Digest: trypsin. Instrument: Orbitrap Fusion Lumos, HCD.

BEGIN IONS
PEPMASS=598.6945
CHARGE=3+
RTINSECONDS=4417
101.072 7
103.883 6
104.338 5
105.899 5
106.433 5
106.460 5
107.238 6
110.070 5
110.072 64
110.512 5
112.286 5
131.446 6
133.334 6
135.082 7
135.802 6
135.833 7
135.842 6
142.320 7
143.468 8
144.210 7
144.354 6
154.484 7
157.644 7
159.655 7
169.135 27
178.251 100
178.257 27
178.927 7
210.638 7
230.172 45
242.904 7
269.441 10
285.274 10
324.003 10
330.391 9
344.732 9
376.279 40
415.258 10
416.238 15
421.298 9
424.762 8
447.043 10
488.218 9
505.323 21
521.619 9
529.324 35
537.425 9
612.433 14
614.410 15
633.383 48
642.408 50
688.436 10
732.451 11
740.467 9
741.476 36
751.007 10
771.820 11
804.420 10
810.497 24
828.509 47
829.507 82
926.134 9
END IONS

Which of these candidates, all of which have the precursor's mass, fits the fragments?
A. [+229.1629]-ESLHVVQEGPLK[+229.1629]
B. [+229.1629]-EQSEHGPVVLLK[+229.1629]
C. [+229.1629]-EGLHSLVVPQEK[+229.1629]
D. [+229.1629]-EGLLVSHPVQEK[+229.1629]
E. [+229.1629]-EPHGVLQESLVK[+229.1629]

Answer: D, [+229.1629]-EGLLVSHPVQEK[+229.1629].

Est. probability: 99%
Peak annotations: 101.072 [immonium Q], 110.072 [immonium H], 230.172 [intact tag], 376.279 [y1], 415.258 [y5++], 416.238 [b2], 505.323 [y2], 529.324 [b3], 614.410 [a4], 633.383 [y3], 642.408 [b4], 732.451 [y4], 741.476 [b5], 810.497 [b6-H2O], 828.509 [b6], 829.507 [y5]